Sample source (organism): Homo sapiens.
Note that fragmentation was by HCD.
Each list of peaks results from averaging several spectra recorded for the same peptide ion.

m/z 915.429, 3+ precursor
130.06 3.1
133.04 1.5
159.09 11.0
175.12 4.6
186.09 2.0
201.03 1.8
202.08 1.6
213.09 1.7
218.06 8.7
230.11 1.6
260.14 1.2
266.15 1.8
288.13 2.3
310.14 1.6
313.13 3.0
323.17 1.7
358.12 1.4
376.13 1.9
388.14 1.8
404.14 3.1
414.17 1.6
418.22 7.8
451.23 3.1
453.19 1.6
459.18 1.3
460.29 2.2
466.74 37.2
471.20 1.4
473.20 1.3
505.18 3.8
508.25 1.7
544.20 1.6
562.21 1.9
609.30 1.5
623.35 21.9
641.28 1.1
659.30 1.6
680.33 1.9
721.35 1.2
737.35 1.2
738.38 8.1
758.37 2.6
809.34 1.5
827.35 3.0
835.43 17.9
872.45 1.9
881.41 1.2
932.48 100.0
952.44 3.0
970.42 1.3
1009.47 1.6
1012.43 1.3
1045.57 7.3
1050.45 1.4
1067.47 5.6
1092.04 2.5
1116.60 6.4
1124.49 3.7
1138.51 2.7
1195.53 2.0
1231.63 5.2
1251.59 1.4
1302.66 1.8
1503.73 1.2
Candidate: GC[Carbamidomethyl]WTGPPAGQTQSNADALPPDYSVVR (confidence 0.99)
PTMs: carbamidomethylation on C2 | Elemental formula: C118H178N34O40S | Theoretical neutral mass: 2743.2660 Da | Share of listed intensity explained: 84% | Bond coverage: 17 of 25 | Protein's organism: Homo sapiens | Residues the ladder does not order: G1-C2, P6-A8, G9-Q10, T11-Q12, S13-N14, S23-V25
Matched peaks: [(133.04, "imm C(cam)"), (159.09, "imm W"), (175.12, "y1"), (186.09, "int GQ"), (202.08, "int SN"), (213.09, "int PD"), (218.06, "b2"), (230.11, "int QT"), (260.14, "int WT-28"), (266.15, "int PPA"), (288.13, "int WT"), (310.14, "int PPD"), (323.17, "int GPPA"), (388.14, "int SNAD"), (404.14, "b3"), (418.22, "y7(2+)"), (451.23, "int PPAGQ"), (460.29, "y4"), (466.74, "y8(2+)"), (473.20, "int PPDY"), (505.18, "b4"), (544.20, "b5-18"), (562.21, "b5"), (623.35, "y5"), (659.30, "int PPDYSV"), (721.35, "y6-17"), (738.38, "y6"), (809.34, "b8-18"), (827.35, "b8"), (835.43, "y7"), (932.48, "y8"), (1012.43, "b10"), (1045.57, "y9"), (1092.04, "y21(2+)"), (1116.60, "y10"), (1231.63, "y11"), (1302.66, "y12"), (1503.73, "y14")]